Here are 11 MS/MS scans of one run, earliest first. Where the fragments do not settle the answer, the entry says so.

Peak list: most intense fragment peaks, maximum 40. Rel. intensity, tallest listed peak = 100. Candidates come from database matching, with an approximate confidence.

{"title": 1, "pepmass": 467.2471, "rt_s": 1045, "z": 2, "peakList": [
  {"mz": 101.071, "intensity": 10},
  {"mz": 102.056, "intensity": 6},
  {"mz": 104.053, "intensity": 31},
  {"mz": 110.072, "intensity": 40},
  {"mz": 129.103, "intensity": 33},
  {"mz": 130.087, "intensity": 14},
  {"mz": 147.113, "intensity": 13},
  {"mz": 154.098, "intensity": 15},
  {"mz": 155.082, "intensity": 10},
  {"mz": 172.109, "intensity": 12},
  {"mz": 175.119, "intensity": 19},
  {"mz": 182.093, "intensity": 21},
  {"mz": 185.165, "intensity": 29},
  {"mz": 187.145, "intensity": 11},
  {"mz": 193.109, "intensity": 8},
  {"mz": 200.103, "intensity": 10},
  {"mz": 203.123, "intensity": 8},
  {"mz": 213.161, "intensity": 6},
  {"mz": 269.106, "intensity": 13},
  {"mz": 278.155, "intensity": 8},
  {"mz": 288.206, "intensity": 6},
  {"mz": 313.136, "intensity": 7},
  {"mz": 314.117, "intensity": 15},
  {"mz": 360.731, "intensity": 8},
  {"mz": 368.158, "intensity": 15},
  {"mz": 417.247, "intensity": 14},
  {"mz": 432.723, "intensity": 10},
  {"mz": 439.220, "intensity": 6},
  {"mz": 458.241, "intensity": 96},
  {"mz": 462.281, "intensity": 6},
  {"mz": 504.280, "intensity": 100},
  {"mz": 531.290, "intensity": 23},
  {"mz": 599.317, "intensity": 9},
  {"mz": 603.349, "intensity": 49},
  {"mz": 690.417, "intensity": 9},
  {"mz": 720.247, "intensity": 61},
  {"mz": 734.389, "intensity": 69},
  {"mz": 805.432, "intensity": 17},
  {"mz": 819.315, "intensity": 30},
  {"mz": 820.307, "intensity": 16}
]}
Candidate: QAMVSLER (confident)
Mods: none; Elemental formula: C38H68N12O13S; Order not fixed by the main ion series: L6-E7
Fragment matches: 175.12 [y1]; 417.25 [y3]; 504.28 [y4]; 603.35 [y5]; 734.39 [y6]; 805.43 [y7]; 200.10 [b2]; 182.09 [b2-H2O]; 313.14 [b3-H2O]; 314.12 [b3-NH3]; 101.07 [a1]; 172.11 [a2]; 458.24 [parent-H2O++]; 102.06 [immonium E]; 104.05 [immonium M]

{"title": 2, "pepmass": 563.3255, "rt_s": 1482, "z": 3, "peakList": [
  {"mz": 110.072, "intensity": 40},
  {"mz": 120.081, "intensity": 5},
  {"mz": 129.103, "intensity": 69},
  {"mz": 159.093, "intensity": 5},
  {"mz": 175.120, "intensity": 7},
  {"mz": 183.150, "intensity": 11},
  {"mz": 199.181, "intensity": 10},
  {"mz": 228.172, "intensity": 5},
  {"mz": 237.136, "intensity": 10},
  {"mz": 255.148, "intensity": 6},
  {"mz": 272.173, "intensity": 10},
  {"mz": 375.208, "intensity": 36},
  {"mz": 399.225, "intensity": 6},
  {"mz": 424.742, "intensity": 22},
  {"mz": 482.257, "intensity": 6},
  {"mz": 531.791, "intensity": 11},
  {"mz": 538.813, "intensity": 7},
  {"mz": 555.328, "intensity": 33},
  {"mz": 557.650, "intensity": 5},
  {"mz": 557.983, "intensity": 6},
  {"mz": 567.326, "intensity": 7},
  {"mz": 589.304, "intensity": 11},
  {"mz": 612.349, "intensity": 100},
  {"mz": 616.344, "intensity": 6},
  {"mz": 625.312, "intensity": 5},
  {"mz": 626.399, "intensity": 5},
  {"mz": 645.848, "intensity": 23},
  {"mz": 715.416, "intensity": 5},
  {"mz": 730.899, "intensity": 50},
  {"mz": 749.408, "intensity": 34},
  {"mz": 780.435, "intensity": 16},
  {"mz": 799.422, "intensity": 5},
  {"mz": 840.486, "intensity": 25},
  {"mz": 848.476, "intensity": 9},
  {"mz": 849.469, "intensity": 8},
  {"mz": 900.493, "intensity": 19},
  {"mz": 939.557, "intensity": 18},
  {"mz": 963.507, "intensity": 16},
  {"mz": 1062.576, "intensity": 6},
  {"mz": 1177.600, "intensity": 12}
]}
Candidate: KVGLLDVDVHGPSVPR (confident)
Mods: none; Elemental formula: C75H126N22O22; Order not fixed by the main ion series: G3-L4, P12-V14
Fragment matches: 175.12 [y1]; 272.17 [y2]; 555.33 [y5]; 612.35 [y6]; 749.41 [y7]; 375.21 [y7++]; 848.48 [y8]; 424.74 [y8++]; 963.51 [y9]; 482.26 [y9++]; 1062.58 [y10]; 531.79 [y10++]; 1177.60 [y11]; 589.30 [y11++]; 645.85 [y12++]; 730.90 [y14++]; 780.44 [y15++]; 228.17 [b2]; 840.49 [b8]; 939.56 [b9]; 538.81 [b10++]; 567.33 [b11++]; 255.15 [y2-NH3]; 557.65 [parent-NH3+++]; 237.14 [internal-VH]; 399.23 [internal-GLLD]; 110.07 [immonium H]; 557.98 [parent-NH3+++ M+1]

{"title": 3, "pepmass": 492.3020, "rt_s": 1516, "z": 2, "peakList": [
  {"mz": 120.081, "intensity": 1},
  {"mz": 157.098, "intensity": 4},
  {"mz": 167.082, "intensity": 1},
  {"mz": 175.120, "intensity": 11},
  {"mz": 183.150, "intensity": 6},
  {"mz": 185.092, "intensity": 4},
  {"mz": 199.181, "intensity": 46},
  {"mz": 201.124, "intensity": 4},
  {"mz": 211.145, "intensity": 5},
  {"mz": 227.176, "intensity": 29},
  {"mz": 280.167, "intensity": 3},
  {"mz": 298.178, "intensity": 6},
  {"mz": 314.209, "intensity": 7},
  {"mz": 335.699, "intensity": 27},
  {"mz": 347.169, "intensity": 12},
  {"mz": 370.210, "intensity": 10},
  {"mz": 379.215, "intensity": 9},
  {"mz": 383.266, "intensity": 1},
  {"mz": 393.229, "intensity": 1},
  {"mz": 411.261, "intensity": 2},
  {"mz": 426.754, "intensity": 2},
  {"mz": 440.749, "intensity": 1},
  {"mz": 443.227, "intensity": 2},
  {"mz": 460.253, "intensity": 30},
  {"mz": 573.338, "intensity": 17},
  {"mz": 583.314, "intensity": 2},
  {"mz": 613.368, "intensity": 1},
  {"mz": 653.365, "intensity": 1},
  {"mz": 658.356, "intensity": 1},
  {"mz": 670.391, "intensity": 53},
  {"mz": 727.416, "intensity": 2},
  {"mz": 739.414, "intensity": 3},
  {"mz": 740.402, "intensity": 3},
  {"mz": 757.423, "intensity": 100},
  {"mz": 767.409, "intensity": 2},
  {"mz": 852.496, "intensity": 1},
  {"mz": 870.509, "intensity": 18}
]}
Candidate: ILSPIIGDR (confident)
Mods: none; Elemental formula: C44H78N12O13; Order not fixed by the main ion series: G7-D8
Fragment matches: 175.12 [y1]; 347.17 [y3]; 460.25 [y4]; 573.34 [y5]; 670.39 [y6]; 335.70 [y6++]; 757.42 [y7]; 379.22 [y7++]; 870.51 [y8]; 227.18 [b2]; 314.21 [b3]; 411.26 [b4]; 443.23 [y4-NH3]; 653.37 [y6-NH3]; 739.41 [y7-H2O]; 740.40 [y7-NH3]; 370.21 [y7-H2O++]; 852.50 [y8-H2O]; 426.75 [y8-H2O++]; 199.18 [a2]; 383.27 [a4]; 157.10 [internal-SP-CO]; 167.08 [internal-SP-H2O]; 183.15 [internal-PI-CO]; 185.09 [internal-SP]; 201.12 [internal-LS]; 211.15 [internal-PI]; 280.17 [internal-LSP-H2O]; 298.18 [internal-LSP]

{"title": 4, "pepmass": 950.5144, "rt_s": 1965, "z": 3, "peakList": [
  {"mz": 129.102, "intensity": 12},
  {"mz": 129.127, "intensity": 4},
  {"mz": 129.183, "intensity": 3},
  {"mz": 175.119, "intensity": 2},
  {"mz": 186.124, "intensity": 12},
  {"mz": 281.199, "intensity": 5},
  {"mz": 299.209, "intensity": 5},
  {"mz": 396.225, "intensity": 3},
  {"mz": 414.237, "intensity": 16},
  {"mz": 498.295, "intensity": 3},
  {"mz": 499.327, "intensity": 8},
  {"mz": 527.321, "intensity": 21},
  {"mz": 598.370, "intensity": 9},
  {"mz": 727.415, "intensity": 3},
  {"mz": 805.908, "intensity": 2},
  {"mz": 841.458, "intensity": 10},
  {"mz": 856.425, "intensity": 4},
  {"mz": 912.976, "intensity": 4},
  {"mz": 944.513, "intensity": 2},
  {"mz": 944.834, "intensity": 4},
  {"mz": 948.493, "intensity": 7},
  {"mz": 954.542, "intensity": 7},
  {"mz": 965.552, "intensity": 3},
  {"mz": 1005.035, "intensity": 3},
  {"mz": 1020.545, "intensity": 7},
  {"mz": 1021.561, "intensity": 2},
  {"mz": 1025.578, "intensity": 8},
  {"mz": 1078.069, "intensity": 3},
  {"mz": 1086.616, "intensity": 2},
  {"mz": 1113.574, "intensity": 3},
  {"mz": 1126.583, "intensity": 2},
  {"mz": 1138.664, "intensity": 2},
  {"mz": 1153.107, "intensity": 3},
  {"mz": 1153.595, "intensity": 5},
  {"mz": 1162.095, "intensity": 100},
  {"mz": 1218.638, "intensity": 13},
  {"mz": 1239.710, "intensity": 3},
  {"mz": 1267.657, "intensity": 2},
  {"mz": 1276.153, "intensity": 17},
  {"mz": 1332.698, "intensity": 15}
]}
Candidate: GKLDIPADASREEVETLALNEPNVLR (confident)
Mods: none; Elemental formula: C122H205N35O43; Order not fixed by the main ion series: G1-K2, A7-D8, A9-E15, P22-L25
Fragment matches: 175.12 [y1]; 598.37 [y5]; 727.42 [y6]; 841.46 [y7]; 954.54 [y8]; 1025.58 [y9]; 1138.66 [y10]; 1239.71 [y11]; 1020.55 [y18++]; 1113.57 [y20++]; 1162.10 [y21++]; 1218.64 [y22++]; 1276.15 [y23++]; 1332.70 [y24++]; 186.12 [b2]; 299.21 [b3]; 414.24 [b4]; 527.32 [b5]; 805.91 [b15++]; 856.43 [b16++]; 912.98 [b17++]; 948.49 [b18++]; 1005.04 [b19++]; 1126.58 [b21++]; 1153.11 [y21-H2O++]; 1153.60 [y21-NH3++]; 1267.66 [y23-NH3++]; 281.20 [b3-H2O]; 396.23 [b4-H2O]; 499.33 [a5]; 944.51 [parent-H2O+++]; 944.83 [parent-NH3+++]

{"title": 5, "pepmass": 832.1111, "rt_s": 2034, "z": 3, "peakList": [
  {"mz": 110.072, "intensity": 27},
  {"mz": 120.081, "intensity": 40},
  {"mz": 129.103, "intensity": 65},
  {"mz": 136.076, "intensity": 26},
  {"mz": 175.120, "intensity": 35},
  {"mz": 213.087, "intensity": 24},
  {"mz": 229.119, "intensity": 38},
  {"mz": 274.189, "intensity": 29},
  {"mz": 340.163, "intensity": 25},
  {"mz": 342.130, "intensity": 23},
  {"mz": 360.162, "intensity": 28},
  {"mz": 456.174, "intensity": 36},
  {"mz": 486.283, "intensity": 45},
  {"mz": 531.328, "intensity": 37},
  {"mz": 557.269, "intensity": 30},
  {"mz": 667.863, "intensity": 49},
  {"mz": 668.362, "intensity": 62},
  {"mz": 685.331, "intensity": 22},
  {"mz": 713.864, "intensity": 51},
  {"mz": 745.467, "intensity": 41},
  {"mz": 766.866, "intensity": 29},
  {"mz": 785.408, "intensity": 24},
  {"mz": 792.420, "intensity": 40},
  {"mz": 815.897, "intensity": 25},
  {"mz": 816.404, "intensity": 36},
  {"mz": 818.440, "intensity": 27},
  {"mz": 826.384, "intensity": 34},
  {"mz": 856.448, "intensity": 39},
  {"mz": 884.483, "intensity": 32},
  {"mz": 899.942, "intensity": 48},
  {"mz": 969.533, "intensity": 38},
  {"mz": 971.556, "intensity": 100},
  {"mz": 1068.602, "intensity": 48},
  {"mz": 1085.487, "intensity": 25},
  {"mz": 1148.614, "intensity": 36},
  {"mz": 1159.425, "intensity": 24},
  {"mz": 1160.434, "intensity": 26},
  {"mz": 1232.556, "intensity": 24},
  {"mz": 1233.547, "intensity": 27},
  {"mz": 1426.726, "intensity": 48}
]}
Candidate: AIKEGLDEIVPDENPETIATAIR (fairly confident)
Mods: none; Elemental formula: C108H180N28O39; Order not fixed by the main ion series: A1-E8, P11-N14, P15-E16, T17-I18, A19-I22
Fragment matches: 175.12 [y1]; 531.33 [y5]; 745.47 [y7]; 971.56 [y9]; 486.28 [y9++]; 1426.73 [y13]; 713.86 [y13++]; 856.45 [b8]; 969.53 [b9]; 1068.60 [b10]; 1148.61 [b11-NH3]; 342.13 [internal-PDE]; 456.17 [internal-PDEN]

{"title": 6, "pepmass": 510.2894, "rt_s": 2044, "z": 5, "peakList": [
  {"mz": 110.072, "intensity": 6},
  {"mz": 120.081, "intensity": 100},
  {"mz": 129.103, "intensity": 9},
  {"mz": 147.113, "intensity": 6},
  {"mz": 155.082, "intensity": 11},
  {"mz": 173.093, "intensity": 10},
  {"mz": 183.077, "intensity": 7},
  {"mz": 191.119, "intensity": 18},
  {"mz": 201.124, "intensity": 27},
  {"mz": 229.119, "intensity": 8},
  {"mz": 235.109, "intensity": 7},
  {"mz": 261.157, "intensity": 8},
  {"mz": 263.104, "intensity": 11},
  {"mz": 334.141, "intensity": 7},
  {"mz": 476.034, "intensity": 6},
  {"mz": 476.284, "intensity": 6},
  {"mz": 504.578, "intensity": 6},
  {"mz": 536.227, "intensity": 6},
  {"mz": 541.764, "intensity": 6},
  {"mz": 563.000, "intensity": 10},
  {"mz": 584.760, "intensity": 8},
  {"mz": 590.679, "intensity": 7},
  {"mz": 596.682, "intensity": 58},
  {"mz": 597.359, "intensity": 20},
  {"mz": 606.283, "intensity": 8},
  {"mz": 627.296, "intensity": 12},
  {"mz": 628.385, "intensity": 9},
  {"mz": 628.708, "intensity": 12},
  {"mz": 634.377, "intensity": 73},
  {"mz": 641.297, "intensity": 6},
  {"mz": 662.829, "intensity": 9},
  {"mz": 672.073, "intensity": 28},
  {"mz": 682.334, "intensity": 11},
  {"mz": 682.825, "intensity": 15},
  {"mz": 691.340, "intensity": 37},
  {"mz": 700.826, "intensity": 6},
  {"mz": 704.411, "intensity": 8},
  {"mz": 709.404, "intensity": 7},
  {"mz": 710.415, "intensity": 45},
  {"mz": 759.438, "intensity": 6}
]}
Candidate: EAAFDLLTLRPVTIRPDALGHGGK (fairly confident)
Mods: none; Elemental formula: C114H187N33O33; Order not fixed by the main ion series: E1-A3, L9-R10, P11-H21
Fragment matches: 147.11 [y1]; 261.16 [y3]; 709.40 [y14++]; 563.00 [y16+++]; 596.68 [y17+++]; 634.38 [y18+++]; 672.07 [y19+++]; 710.42 [y20+++]; 759.44 [y21+++]; 129.10 [y1-H2O]; 183.08 [b2-H2O]; 173.09 [a2]; 201.12 [internal-VT]; 229.12 [internal-DL]; 235.11 [internal-FD-CO]; 263.10 [internal-FD]; 334.14 [internal-AFD]; 110.07 [immonium H]; 120.08 [immonium F]

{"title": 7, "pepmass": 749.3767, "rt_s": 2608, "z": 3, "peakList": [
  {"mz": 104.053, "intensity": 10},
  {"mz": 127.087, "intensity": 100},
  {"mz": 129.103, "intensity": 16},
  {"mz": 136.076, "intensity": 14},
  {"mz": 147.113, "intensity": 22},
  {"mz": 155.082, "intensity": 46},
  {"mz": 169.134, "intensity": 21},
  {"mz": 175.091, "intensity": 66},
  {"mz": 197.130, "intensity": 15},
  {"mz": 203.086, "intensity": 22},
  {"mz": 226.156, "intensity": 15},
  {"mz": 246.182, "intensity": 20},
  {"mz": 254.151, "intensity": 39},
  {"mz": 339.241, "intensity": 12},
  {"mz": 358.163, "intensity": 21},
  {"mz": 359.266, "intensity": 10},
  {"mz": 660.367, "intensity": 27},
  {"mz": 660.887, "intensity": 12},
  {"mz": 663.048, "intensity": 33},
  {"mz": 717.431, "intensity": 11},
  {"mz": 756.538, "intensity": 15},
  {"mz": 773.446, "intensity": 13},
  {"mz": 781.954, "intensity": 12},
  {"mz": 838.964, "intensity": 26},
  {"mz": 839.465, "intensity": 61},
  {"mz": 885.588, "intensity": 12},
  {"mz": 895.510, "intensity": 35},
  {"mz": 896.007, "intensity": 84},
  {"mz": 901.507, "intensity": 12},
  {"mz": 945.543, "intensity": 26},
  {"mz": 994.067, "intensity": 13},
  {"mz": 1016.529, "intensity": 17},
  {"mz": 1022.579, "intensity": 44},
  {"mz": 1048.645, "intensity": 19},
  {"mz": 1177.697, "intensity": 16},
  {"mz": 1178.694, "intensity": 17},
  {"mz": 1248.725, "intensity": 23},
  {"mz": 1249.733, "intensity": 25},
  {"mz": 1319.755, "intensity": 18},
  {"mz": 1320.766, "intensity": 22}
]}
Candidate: NANDAISMIQTADGALGVIDEK (tentative)
Fragment matches: 147.11 [y1]; 660.37 [y6]; 773.45 [y7]; 901.51 [y9]; 1016.53 [y10]; 129.10 [y1-H2O]; 104.05 [immonium M]

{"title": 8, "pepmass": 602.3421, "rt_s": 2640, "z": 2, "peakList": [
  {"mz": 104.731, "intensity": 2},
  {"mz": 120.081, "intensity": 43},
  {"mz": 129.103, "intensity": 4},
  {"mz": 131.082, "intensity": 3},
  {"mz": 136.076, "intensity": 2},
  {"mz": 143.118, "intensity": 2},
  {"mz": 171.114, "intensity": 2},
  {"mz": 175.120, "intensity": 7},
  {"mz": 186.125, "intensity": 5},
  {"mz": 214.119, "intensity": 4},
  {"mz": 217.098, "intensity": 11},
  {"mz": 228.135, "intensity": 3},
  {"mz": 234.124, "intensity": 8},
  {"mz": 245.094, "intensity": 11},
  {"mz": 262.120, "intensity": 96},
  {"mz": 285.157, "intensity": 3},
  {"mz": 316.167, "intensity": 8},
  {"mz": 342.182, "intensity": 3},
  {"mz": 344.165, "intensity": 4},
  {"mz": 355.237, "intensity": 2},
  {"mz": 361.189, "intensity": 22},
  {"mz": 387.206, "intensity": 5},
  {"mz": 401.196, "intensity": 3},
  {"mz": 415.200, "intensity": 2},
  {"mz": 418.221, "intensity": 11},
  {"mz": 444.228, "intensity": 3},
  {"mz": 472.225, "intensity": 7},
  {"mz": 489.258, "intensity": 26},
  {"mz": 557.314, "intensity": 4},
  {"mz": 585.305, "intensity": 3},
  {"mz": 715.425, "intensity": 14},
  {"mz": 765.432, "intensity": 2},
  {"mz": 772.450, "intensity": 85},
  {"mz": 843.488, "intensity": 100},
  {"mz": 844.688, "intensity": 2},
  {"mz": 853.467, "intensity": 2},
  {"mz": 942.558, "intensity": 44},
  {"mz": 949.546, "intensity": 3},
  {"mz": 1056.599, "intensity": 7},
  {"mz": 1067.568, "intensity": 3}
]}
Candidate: FNVAGLIAGWR (confident)
Mods: none; Elemental formula: C57H86N16O13; Order not fixed by the main ion series: G5-I7, G9-W10
Fragment matches: 175.12 [y1]; 418.22 [y3]; 489.26 [y4]; 772.45 [y7]; 942.56 [y9]; 1056.60 [y10]; 262.12 [b2]; 361.19 [b3]; 401.20 [y3-NH3]; 245.09 [b2-NH3]; 344.17 [b3-NH3]; 415.20 [b4-NH3]; 472.23 [b5-NH3]; 585.31 [b6-NH3]; 234.12 [a2]; 143.12 [internal-VA-CO]; 171.11 [internal-VA]; 186.13 [internal-NV-CO]; 214.12 [internal-NV]; 228.14 [internal-VAG]; 285.16 [internal-NVA]; 355.24 [internal-AGLI]; 120.08 [immonium F]

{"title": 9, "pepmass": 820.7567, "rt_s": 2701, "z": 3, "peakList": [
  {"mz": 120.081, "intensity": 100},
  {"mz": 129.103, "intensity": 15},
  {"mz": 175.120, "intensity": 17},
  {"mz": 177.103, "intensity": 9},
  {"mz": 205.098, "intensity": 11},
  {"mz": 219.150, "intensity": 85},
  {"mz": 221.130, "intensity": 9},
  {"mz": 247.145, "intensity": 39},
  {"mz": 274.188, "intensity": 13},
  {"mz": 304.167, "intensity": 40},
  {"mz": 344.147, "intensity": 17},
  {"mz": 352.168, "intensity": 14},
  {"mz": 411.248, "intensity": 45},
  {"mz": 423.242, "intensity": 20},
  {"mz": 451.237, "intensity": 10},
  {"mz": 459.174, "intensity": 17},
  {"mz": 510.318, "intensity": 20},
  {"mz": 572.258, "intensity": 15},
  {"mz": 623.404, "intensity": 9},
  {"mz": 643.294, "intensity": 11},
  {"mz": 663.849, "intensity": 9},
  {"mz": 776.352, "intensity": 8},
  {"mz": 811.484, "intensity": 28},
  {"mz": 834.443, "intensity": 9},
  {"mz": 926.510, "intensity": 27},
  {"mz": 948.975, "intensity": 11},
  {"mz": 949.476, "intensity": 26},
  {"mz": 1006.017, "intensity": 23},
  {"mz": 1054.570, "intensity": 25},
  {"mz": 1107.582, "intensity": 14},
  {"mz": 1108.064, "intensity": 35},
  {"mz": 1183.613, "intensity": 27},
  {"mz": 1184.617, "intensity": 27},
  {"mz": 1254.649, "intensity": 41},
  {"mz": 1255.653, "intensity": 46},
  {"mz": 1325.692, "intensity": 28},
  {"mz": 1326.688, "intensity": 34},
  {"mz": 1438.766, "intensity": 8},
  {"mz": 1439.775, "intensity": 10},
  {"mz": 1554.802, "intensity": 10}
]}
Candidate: VFGFIDDLDLAAEQDSTLVHVR (confident)
Mods: none; Elemental formula: C110H170N28O36; Order not fixed by the main ion series: V1-F2, D6-D9, S16-T17
Fragment matches: 175.12 [y1]; 274.19 [y2]; 411.25 [y3]; 510.32 [y4]; 623.40 [y5]; 811.48 [y7]; 926.51 [y8]; 1054.57 [y9]; 1183.61 [y10]; 1254.65 [y11]; 1325.69 [y12]; 1438.77 [y13]; 948.98 [y17++]; 247.15 [b2]; 304.17 [b3]; 451.24 [b4]; 219.15 [a2]; 423.24 [a4]; 177.10 [internal-FG-CO]; 205.10 [internal-FG]; 344.15 [internal-IDD]; 352.17 [internal-FGF]; 459.17 [internal-DDLD]; 120.08 [immonium F]; 1184.62 [y10 M+1]; 1255.65 [y11 M+1]; 1326.69 [y12 M+1]; 1439.78 [y13 M+1]

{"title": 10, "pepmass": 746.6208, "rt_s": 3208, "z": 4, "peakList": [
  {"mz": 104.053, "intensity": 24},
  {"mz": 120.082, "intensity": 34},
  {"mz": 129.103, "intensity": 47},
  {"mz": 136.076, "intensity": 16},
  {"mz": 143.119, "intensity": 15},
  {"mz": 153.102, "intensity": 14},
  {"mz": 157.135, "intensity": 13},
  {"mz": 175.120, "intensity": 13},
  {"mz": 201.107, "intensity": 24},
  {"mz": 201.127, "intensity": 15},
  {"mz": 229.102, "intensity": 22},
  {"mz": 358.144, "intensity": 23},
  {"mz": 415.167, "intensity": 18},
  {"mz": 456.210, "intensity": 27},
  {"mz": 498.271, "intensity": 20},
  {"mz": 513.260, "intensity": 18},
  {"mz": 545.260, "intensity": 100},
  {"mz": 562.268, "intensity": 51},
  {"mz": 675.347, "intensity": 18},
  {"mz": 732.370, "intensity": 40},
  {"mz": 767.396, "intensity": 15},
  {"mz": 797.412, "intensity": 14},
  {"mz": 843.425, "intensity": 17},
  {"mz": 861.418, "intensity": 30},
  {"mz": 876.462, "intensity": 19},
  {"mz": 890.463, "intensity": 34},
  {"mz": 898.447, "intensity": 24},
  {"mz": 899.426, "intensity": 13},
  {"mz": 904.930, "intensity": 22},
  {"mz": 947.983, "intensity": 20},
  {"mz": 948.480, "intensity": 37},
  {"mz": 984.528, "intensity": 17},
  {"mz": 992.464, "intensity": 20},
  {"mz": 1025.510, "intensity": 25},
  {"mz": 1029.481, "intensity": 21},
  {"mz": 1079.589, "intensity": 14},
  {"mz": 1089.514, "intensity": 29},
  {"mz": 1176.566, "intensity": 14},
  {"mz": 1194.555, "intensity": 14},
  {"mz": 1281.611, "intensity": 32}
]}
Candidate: DPKDPFSEIFKVFGMGVPMEGLGGPM[Oxidation]GK (fairly confident)
Mods: oxidation on M26; Elemental formula: C135H207N31O39S3; Order not fixed by the main ion series: D1-D4, P5-I9, K11-G16, G23-K28
Fragment matches: 562.27 [y6]; 675.35 [y7]; 732.37 [y8]; 861.42 [y9]; 992.46 [y10]; 1089.51 [y11]; 545.26 [y11++]; 843.43 [y24+++]; 456.21 [b4]; 1029.48 [b9]; 1176.57 [b10]; 898.45 [b16++]; 947.98 [b17++]; 129.10 [y1-H2O]; 498.27 [y6-CH4SO]; 513.26 [y11-CH4SO++]; 1025.51 [y20-H2O++]; 767.40 [b13-NH3++]; 201.11 [internal-PM-CO]; 229.10 [internal-PM]; 358.14 [internal-PME]; 415.17 [internal-PMEG]; 104.05 [immonium M]; 120.08 [immonium F]; 948.48 [b17++ M+1]

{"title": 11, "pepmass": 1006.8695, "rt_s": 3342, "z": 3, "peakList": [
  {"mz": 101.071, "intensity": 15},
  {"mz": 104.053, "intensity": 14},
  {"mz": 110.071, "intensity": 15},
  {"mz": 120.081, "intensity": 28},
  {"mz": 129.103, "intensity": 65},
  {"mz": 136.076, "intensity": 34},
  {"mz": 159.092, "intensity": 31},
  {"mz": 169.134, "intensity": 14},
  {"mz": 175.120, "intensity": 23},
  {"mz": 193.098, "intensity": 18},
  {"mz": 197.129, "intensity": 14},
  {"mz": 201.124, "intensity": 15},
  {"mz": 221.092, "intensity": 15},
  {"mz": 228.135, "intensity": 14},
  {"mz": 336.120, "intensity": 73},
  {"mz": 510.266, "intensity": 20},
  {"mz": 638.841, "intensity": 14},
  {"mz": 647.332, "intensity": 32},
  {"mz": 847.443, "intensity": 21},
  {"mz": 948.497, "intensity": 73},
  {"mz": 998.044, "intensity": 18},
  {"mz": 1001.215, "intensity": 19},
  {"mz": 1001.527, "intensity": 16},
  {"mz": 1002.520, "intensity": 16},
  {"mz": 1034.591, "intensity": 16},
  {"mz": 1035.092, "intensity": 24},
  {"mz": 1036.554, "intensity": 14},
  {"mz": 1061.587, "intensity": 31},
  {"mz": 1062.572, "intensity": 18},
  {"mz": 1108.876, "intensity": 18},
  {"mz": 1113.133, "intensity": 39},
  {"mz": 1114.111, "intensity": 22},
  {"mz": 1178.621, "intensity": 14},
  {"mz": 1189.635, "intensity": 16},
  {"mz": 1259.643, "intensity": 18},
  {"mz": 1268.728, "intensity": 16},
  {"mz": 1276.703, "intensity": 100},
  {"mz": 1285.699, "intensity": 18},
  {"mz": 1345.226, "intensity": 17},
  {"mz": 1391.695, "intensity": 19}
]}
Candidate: GYDMPVLLRIENILDSQITSLHTSFR (fairly confident)
Mods: none; Elemental formula: C134H216N36O41S; Order not fixed by the main ion series: G1-Y2, P5-L14, S20-L21, T23-F25
Fragment matches: 175.12 [y1]; 510.27 [y4]; 647.33 [y5]; 847.44 [y7]; 948.50 [y8]; 1061.59 [y9]; 1189.64 [y10]; 638.84 [y11++]; 1391.70 [y12]; 1276.70 [y22++]; 221.09 [b2]; 336.12 [b3]; 1259.64 [y11-NH3]; 193.10 [a2]; 169.13 [internal-PV-CO]; 197.13 [internal-PV]; 201.12 [internal-SL]; 228.14 [internal-NI]; 101.07 [immonium Q]; 104.05 [immonium M]; 110.07 [immonium H]; 120.08 [immonium F]; 136.08 [immonium Y]

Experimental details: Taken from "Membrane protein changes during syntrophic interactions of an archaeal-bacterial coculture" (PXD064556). Organisms in this study: Nitratidesulfovibrio vulgaris str. Hildenborough and Methanococcus maripaludis S2. Sample conditions: material: whole cells; medium: CCMA medium, anaerobic, 37 °C; time: stationary phase. The digest was prepared with trypsin. Fragmentation: HCD; instrument: Orbitrap Exploris 480.